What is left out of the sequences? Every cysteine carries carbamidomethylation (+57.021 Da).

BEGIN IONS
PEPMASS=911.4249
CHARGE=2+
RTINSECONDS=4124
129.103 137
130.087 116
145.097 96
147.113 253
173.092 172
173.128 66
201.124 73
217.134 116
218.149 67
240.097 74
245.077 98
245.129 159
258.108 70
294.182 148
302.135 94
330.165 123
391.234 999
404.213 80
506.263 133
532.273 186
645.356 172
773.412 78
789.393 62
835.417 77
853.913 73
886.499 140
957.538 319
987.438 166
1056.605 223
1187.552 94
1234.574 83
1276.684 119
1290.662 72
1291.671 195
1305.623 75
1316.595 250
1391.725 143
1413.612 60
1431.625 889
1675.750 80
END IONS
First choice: DEATGERLDSLEDPFK (secure)
Mods: none; Calculated monoisotopic mass: 1820.8428 Da; Mass error: -4.2 ppm; Matched intensity: 66%; Backbone bonds with an ion: 9 of 15; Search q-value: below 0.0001; Organism: Paracoccus denitrificans; Order not shown by the fragments: A3-R7, L8-D9, S10-L11
Annotation:
391.234	y3
1431.625	b13
147.113	y1
1316.595	b12
532.273	y9^2
987.438	b9
245.129	internal-PF
294.182	y2
129.103	y1-18
506.263	y4
330.165	internal-SLE
217.134	internal-PF-28
130.087	y1-17
245.077	b2
1187.552	b11
1675.750	b15
835.417	y7
853.913	y15^2
201.124	internal-SL
173.128	internal-SL-28
789.393	y14^2
1413.612	b13-18
Further peaks fit a co-eluting peptide: TAEQDGYVALQLGAGEAK (2+, m/z 910.96): b2 173.092, y2 218.149, b3 302.135, y4 404.213, y7 645.356, y8 773.412, y9 886.499, y10 957.538, y11 1056.605, y13 1276.684, y14 1391.725

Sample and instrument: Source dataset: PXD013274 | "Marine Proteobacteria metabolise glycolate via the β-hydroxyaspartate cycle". Species sampled: Paracoccus denitrificans PD1222. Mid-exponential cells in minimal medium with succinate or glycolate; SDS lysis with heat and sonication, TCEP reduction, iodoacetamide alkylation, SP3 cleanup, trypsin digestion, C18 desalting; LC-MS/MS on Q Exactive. Recorded for this sample: strain: PD1222; material: cells; time: mid-exponential phase; extract: SDS lysate, tryptic peptides (SP3). Proteins were proteolysed with trypsin. Data were collected on Q Exactive.